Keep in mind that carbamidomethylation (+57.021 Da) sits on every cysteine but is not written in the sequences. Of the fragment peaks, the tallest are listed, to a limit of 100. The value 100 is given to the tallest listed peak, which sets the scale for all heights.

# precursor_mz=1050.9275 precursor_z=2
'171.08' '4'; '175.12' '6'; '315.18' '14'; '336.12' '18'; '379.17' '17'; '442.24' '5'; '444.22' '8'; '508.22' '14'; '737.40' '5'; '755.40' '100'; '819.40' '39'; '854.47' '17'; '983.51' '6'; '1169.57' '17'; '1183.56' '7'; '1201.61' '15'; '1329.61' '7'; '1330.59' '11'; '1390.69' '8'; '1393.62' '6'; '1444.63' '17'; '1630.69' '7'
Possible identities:
1. DGYAGEDCGEEVPTIEGM[Oxidation]R: 0.90
Modified residues: oxidation on M18
Calculated monoisotopic mass: 2099.8412 Da
Precursor mass error: -0.4 ppm
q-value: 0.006
Protein's organism: Homo sapiens
Neutral mass: 2099.840 Da
Marked peaks:
755.40 → y(7)-CH4SO
819.40 → y(7)
336.12 → b(3)
854.47 → y(8)-CH4SO
1444.63 → y(13)-CH4SO
379.17 → y(3)
1169.57 → y(11)-CH4SO
508.22 → y(4)
315.18 → y(3)-CH4SO
444.22 → y(4)-CH4SO
1329.61 → y(12)-CH4SO
1630.69 → y(15)-CH4SO
1393.62 → y(12)
175.12 → y(1)
983.51 → y(9)-CH4SO

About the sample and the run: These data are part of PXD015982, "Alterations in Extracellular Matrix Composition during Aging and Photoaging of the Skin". Organism: Homo sapiens. Sample conditions: material: skin, forearm (sun-exposed). Protease used: trypsin. The data come from LTQ Orbitrap Velos.